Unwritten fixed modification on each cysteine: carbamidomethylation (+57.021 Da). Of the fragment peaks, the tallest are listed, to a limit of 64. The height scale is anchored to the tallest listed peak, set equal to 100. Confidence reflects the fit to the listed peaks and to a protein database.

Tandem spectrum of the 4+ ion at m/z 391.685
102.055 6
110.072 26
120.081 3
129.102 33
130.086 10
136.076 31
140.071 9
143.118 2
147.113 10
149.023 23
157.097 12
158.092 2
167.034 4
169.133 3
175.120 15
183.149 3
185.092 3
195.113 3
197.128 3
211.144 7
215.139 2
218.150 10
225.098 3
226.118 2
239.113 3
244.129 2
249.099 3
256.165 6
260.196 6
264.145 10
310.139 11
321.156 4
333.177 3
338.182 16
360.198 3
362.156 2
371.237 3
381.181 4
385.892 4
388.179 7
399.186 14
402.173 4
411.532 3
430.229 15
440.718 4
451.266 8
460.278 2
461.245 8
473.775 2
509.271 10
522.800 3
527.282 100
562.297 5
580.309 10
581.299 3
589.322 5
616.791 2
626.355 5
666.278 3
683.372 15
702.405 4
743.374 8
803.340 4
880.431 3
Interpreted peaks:
Y immonium	136.076
H immonium	110.072
y2	338.182
y1	175.120
y4	580.309
y3	451.266
y5	743.374
a1	102.055
y4-H2O	562.297
b7-H2O	803.340
b7-H2O++	402.173
y2-NH3	321.156
y6++	440.718
y9+++	411.532
b6-H2O	666.278
y6	880.431
y1-NH3	158.092
y9++	616.791
Interpretation: ETTHSQHYELYR - very strong, 99%
Modifications: none; Monoisotopic mass: 1562.7114 Da; Explained intensity: 28%; Protein match: Septin (DPMN_159526, A0A9D4IMX2); Protein positions: 310-321; Precursor neutral mass: 1562.711 Da; Order not fixed by the main ion series: E1-T3, H4-Q6

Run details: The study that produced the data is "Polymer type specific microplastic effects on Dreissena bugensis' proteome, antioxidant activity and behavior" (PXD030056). The analysed material came from Dreissena rostriformis bugensis. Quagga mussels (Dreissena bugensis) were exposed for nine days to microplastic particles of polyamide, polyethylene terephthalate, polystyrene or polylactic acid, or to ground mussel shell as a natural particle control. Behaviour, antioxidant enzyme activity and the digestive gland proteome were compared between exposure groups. Recorded for this sample: material: digestive gland. The proteins underwent trypsin digestion. These spectra were measured on Q Exactive HF-X.